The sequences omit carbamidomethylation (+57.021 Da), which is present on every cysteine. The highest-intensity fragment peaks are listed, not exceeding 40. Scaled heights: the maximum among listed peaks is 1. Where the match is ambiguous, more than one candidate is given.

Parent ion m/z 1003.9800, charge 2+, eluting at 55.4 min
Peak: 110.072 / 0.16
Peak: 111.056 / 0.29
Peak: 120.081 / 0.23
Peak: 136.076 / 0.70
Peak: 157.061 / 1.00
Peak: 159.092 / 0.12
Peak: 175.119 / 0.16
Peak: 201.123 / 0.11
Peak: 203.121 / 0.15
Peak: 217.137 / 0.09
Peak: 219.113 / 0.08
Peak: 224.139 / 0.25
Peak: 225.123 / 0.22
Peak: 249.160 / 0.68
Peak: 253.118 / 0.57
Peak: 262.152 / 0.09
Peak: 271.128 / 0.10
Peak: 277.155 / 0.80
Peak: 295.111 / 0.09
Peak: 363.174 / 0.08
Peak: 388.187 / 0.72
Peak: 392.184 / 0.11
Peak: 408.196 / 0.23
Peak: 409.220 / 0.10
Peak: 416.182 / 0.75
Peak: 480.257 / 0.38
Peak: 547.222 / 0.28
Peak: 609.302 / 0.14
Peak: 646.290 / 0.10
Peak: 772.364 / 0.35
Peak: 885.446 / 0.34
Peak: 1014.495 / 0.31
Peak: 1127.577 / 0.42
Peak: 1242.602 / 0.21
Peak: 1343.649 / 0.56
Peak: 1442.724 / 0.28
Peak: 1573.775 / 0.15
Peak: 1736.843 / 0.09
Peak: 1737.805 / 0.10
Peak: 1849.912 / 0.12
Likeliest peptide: (ac)-DLYMVTDLELYEAFSR (near certain)
Modified residues: acetylation on the N-terminus
Precursor error: +5.6 ppm
Intensity explained: 72%
Bonds covered: 15 of 15
Source protein: Dihydropyrimidinase (DPYS, Q14117)
Location: 166-181
Neutral mass: 2005.945 Da
Residues the ladder does not order: none
Assigned peaks: 120.081 is immonium F; 136.076 is immonium Y; 175.119 is y(1); 201.123 is int. VT; 219.113 is int. AF; 249.160 is int. LY-28; 253.118 is b(2)-18; 262.152 is y(2); 271.128 is b(2); 277.155 is int. LY; 295.111 is int. YM; 408.196 is int. LYM; 409.220 is y(3); 416.182 is b(3)-18; 480.257 is y(4); 547.222 is b(4)-18; 609.302 is y(5); 646.290 is b(5)-18; 772.364 is y(6); 885.446 is y(7); 1014.495 is y(8); 1127.577 is y(9); 1242.602 is y(10); 1343.649 is y(11); 1442.724 is y(12); 1573.775 is y(13); 1736.843 is y(14); 1849.912 is y(15)

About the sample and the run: This one is from Homo sapiens. Protein digestion was performed with trypsin. The method of fragmentation was HCD.